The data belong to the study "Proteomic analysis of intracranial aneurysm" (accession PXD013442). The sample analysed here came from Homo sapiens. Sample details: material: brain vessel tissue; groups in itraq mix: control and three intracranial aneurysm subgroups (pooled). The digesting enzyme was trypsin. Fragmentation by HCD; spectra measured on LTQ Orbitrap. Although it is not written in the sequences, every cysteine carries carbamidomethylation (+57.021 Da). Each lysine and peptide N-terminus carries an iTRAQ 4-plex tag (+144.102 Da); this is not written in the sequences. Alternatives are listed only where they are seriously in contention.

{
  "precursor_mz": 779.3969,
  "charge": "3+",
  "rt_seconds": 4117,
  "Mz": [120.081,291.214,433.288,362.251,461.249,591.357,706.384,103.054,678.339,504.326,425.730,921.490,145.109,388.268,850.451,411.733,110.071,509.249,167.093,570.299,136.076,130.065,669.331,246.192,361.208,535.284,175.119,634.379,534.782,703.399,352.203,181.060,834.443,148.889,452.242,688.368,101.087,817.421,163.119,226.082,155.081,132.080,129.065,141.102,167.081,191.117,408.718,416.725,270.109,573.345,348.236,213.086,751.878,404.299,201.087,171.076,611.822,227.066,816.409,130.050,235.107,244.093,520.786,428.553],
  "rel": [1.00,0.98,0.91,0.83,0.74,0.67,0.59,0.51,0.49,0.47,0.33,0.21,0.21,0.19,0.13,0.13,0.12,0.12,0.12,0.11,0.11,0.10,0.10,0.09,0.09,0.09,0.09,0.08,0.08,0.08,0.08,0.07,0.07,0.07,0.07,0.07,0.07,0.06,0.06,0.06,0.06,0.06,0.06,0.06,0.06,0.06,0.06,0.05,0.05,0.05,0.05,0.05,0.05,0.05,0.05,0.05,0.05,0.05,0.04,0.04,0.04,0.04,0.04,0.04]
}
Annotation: y(1) (291.214), y(2) (362.251), y(3) (433.288), y(4) (504.326), y(5) (591.357), y(6) (706.384), y(7) (834.443), b(4) (634.379), b(5)(2+) (361.208), b(6) (850.451), b(6)(2+) (425.730), b(7) (921.490), b(7)(2+) (461.249), b(8)(2+) (534.782), b(9)(2+) (570.299), b(11)(2+) (678.339), b(12)(2+) (751.878), y(5)-H2O (573.345), y(6)-H2O (688.368), y(7)-NH3 (817.421), y(7)-H2O(2+) (408.718), b(5)-H2O (703.399), b(5)-H2O(2+) (352.203), b(6)-H2O(2+) (416.725), b(7)-H2O(2+) (452.242), b(10)-H2O(2+) (611.822), b(11)-H2O(2+) (669.331), internal-EA (201.087), internal-QD (244.093), immonium F (120.081), immonium Y (136.076), whole tag (145.109), b(8)(2+) 13C (535.284)
Rank 1: RLYGSEAFATDFQDSAAAK
Confidence: 99%
Elemental formula: C98[13C]6H158N26[15N]2O33
Error: +0.0 ppm
Share of listed intensity explained: 77%
Protein match: Alpha-1-antichymotrypsin (SERPINA3, P01011)
Location: 159-177
Taxon: Homo sapiens